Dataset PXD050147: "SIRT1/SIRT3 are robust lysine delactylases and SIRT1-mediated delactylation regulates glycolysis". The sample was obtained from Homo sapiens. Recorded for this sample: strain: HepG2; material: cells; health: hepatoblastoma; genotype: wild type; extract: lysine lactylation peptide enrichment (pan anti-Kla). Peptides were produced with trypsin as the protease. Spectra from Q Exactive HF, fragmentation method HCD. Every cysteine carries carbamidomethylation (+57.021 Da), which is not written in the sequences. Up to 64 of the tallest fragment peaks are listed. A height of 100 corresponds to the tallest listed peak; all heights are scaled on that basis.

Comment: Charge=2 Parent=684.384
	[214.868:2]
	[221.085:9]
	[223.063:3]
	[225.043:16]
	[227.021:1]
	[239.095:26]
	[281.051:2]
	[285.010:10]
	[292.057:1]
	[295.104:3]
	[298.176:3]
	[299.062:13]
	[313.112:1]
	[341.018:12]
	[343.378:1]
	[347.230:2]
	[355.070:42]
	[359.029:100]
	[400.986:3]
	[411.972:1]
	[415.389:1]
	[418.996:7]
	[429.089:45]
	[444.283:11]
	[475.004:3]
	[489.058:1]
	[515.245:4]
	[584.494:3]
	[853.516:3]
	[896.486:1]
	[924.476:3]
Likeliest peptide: unassigned